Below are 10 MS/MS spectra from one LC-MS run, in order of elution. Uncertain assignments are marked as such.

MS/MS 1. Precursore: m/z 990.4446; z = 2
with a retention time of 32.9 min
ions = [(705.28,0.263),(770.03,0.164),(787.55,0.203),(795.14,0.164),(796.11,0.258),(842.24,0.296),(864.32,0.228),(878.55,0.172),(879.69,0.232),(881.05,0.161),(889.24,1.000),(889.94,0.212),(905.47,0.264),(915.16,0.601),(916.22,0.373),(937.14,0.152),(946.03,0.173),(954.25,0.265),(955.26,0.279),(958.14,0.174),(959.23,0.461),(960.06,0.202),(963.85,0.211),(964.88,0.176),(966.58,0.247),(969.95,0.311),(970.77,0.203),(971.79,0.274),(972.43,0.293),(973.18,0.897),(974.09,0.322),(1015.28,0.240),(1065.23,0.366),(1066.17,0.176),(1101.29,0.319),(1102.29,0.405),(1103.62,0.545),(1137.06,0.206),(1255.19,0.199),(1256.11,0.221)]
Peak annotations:
* 705.28 = y7
* 915.16 = y9
* 889.24 = y18^2
* 1065.23 = b11
* 916.22 = y9 13C
* 1066.17 = b11 13C
Likeliest peptide: SDPSSSSNSSEPIDAGSSIR
Reliability: unlikely, 35%

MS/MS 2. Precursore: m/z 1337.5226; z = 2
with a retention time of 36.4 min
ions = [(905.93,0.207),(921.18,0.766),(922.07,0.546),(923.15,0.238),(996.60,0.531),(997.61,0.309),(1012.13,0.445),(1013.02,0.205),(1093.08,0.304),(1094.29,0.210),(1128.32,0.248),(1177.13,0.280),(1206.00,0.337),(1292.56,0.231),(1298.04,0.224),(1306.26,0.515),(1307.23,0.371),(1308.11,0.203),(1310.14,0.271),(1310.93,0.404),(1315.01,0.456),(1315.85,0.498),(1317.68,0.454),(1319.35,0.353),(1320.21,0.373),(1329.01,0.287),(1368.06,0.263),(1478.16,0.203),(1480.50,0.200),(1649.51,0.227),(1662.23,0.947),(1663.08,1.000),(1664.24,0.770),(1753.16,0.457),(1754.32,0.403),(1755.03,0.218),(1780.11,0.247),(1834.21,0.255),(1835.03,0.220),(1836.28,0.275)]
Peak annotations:
* 921.18 = y8
* 1093.08 = y10
* 1662.23 = y15
* 996.60 = y19^2
* 1012.13 = b10
* 1206.00 = b12
* 1753.16 = b17
* 1177.13 = y11-NH3
* 1329.01 = precursor-NH3^2
* 922.07 = y8 13C
* 1013.02 = b10 13C
* 1663.08 = y15 13C
* 1754.32 = b17 13C
Likeliest peptide: TGC(+57.02)TFDASGN(+0.98)GHC(+57.02)NTGDC(+57.02)GGVLQC(+57.02)K
Reliability: likely, 75%

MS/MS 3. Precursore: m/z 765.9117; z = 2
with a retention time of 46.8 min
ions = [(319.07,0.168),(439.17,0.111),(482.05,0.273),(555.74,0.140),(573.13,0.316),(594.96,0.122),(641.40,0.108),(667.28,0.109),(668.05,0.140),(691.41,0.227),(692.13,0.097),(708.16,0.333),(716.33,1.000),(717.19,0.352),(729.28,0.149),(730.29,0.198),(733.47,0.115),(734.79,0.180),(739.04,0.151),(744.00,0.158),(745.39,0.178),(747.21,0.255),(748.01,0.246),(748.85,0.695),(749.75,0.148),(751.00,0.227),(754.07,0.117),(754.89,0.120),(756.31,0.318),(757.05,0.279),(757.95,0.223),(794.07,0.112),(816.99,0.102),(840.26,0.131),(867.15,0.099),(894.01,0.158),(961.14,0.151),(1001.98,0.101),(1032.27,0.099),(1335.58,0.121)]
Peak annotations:
* 319.07 = y3
* 482.05 = y4
* 594.96 = y5
* 708.16 = y6
* 668.05 = y11^2
* 716.33 = y12^2
* 439.17 = b4
* 757.05 = precursor-H2O^2
Likeliest peptide: VPLEQQQLLYN(+0.98)GK
Reliability: possible, 45%

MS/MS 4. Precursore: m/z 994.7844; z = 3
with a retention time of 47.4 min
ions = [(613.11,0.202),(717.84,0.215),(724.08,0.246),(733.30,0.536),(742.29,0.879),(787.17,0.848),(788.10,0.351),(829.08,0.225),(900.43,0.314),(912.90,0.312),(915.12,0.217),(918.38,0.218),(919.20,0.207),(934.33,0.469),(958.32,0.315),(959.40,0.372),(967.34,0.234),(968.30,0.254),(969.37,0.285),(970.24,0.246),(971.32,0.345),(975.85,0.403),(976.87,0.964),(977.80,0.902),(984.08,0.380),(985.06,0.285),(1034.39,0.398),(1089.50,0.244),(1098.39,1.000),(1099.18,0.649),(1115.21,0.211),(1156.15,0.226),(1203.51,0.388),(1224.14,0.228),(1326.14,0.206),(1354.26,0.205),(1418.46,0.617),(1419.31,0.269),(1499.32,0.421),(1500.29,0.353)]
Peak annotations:
* 787.17 = y7
* 915.12 = y8
* 1115.21 = y10
* 1499.32 = y14
* 900.43 = b9
* 742.29 = b14^2
* 934.33 = b18^2
* 1034.39 = b20^2
* 1098.39 = b21^2
* 1203.51 = b23^2
* 1354.26 = b26^2
* 1418.46 = b27^2
* 733.30 = b14-H2O^2
* 1089.50 = b21-H2O^2
* 788.10 = y7 13C
* 1500.29 = y14 13C
Likeliest peptide: DATPN(+0.98)GSQKPEEEVPTGEAEQPITEAEQ
Reliability: likely, 80%
Competing matches: DATPNGSQ(+0.98)KPEEEVPTGEAEQPITEAEQ (unlikely, 5%)

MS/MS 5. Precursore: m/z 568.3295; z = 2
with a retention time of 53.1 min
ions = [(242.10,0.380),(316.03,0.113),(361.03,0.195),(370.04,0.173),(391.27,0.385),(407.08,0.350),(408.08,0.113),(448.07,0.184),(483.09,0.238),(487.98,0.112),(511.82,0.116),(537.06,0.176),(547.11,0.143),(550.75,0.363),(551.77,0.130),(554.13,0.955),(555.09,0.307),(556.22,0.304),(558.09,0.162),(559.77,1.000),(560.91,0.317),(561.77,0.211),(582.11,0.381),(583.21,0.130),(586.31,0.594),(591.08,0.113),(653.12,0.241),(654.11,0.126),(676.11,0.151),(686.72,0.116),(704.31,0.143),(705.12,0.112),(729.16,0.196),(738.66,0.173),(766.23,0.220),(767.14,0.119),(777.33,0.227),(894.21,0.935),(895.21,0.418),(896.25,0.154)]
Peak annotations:
* 391.27 = y3
* 554.13 = y4
* 653.12 = y5
* 766.23 = y6
* 894.21 = y7
* 511.82 = y8^2
* 242.10 = b2
* 370.04 = b3
* 483.09 = b4
* 582.11 = b5
* 537.06 = y4-NH3
* 555.09 = y4 13C
* 583.21 = b5 13C
* 654.11 = y5 13C
* 767.14 = y6 13C
* 895.21 = y7 13C
Likeliest peptide: LQQIVYPFK
Reliability: likely, 80%
Competing matches: LQQLVFPYK (unlikely, 5%)

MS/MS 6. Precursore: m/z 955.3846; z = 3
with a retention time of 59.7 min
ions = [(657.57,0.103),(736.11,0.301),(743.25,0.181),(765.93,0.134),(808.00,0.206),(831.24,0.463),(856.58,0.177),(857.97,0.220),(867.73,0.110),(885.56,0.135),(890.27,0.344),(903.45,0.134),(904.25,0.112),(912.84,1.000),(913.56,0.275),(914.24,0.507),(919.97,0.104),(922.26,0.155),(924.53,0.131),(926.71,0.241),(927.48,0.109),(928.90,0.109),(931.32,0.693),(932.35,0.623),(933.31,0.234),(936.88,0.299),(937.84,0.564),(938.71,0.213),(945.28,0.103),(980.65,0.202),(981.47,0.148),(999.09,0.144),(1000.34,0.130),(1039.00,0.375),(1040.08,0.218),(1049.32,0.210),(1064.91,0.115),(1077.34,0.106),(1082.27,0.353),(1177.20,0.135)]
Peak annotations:
* 736.11 = y6
* 743.25 = y13^2
* 808.00 = y14^2
* 912.84 = y16^2
* 1049.32 = y19^2
* 885.56 = b17^2
Likeliest peptide: DDTGDFDSGEPLEGNYGDNEPDDYVK selected as M+1
Reliability: possible, 60%

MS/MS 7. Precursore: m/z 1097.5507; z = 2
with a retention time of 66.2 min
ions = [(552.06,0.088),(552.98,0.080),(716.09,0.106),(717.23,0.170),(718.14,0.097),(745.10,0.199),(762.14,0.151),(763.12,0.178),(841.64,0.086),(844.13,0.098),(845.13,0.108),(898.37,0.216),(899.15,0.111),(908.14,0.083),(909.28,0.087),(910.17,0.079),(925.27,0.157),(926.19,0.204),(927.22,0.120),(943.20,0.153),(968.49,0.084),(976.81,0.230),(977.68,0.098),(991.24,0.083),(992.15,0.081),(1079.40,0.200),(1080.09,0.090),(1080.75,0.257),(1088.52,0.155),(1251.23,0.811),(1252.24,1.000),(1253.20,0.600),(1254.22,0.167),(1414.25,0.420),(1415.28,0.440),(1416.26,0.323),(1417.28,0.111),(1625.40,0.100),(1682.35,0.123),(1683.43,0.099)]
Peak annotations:
* 716.09 = y6
* 844.13 = y7
* 991.24 = y8
* 1251.23 = y10
* 1414.25 = y11
* 841.64 = y14^2
* 976.81 = y17^2
* 943.20 = b9
* 552.06 = b6-H2O
* 762.14 = b8-H2O
* 763.12 = b8-NH3
* 925.27 = b9-H2O
* 926.19 = b9-NH3
* 1088.52 = precursor-H2O^2
* 927.22 = b9-NH3 13C
* 1415.28 = y11 13C
Likeliest peptide: QIGVN(+0.98)GPIYPYFQQGQLDR
Reliability: likely, 65%

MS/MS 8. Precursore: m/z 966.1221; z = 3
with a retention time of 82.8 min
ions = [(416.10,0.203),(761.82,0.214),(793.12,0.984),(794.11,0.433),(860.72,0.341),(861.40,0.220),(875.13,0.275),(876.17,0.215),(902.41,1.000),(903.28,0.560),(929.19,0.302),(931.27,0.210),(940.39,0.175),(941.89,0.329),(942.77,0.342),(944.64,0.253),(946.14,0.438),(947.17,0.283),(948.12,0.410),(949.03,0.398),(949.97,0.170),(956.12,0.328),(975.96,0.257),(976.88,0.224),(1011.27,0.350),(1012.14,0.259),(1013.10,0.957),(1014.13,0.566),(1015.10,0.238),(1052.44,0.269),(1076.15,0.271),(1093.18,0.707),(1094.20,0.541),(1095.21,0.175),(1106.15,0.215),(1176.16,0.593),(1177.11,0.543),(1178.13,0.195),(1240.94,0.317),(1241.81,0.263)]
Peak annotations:
* 793.12 = y7
* 956.12 = y8
* 1013.10 = y9
* 1176.16 = y10
* 761.82 = y14^2
* 902.41 = y17^2
* 975.96 = y18^2
* 1011.27 = y19^2
* 875.13 = b7
* 946.14 = b8
* 1093.18 = b9
* 860.72 = b16^2
* 942.77 = b17^2
* 1052.44 = b19^2
* 929.19 = b8-NH3
* 1076.15 = b9-NH3
* 794.11 = y7 13C
* 947.17 = b8 13C
* 1014.13 = y9 13C
* 1094.20 = b9 13C
* 1177.11 = y10 13C
Likeliest peptide: ENNIQYIAFPAISCGVYGYPYDEAAK
Reliability: probable, 90%
Monoisotopic mass: 2895.3425 Da
Cleavages seen: 8 of 25

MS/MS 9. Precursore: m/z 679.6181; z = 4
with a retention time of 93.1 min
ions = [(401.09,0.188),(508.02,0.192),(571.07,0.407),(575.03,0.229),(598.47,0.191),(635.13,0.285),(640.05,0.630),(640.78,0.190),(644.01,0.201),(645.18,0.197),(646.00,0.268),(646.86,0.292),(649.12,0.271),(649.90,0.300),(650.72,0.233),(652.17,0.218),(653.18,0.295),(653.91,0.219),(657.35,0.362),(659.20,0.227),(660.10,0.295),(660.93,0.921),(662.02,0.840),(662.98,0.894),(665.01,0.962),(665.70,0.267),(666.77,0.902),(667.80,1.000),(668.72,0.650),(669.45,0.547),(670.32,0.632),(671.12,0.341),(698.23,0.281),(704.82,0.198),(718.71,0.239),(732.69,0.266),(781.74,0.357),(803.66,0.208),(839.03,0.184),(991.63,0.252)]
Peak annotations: no ion series assigned
Likeliest peptide: unidentified

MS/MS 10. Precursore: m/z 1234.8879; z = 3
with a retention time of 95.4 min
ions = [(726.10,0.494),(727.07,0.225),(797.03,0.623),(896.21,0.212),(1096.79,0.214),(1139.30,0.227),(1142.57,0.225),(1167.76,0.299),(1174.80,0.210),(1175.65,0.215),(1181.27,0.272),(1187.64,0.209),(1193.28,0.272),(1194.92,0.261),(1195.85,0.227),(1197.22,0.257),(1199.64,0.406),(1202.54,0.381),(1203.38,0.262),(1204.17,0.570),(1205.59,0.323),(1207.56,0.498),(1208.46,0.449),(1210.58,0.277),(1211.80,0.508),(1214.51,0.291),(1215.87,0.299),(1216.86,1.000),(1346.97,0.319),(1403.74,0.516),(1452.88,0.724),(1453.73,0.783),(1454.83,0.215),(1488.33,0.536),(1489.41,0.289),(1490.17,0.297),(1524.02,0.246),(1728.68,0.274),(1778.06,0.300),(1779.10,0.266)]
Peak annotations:
* 726.10 = y6
* 896.21 = y8
* 1096.79 = b20^2
* 1346.97 = b24^2
* 1403.74 = b25^2
* 1452.88 = b26^2
* 1524.02 = b28^2
* 1778.06 = y32-H2O^2 or b32^2
* 727.07 = y6 13C
Likeliest peptide: EVDPSTGEAEEDGVEDEYQLEELEIVAADYMVK selected as M+1
Reliability: possible, 60%

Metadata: The digesting enzyme was trypsin. Fragmentation by CID. Fragment m/z values are accurate only to about 0.5.